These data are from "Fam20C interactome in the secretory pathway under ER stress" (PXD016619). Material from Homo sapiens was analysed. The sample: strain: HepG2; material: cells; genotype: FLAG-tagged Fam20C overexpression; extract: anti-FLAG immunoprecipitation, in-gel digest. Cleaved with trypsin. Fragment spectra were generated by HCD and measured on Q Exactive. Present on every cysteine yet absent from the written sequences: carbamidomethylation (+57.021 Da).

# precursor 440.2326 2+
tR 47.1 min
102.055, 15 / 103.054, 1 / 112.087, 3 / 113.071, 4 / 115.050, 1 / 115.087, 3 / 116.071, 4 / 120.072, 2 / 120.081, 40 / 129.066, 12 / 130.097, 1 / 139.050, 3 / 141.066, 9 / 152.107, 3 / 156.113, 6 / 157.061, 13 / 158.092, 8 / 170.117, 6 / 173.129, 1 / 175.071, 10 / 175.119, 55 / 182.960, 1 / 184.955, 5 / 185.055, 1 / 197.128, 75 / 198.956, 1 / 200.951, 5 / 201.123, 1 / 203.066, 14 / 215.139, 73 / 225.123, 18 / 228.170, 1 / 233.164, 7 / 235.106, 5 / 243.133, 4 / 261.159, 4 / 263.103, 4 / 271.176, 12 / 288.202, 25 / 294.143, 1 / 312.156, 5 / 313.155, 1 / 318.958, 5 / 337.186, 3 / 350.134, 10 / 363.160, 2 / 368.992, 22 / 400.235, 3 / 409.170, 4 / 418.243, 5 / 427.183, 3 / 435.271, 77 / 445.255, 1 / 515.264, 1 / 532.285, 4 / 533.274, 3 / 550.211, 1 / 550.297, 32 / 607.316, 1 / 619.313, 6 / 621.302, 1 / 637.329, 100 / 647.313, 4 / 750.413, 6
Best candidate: ELSDFLR
Probability correct: 99%
PTMs: none; Chemical formula: C39H62N10O13; Monoisotopic mass: 878.4498 Da; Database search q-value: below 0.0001; Measured neutral mass: 878.451 Da; Residues whose order the peaks leave open: none
Fragment ions: 637.329 = y5 | 435.271 = y3 | 215.139 = a2 | 175.119 = y1 | 120.081 = F immonium | 550.297 = y4 | 288.202 = y2 | 225.123 = b2-H2O | 102.055 = a1 | 203.066 = int SD | 271.176 = y2-NH3 | 175.071 = int SD-CO | 350.134 = int SDF | 158.092 = y1-NH3 | 233.164 = int FL-CO | 750.413 = y6 | 619.313 = y5-H2O | 312.156 = b3-H2O | 235.106 = int DF-CO | 418.243 = y3-NH3 | 263.103 = int DF | 243.133 = b2 | 261.159 = int FL | 532.285 = y4-H2O | 112.087 = R-NH3 immonium | 427.183 = b4-H2O | 533.274 = y4-NH3 | 201.123 = int LS | 173.129 = int LS-CO | 185.055 = int SD-H2O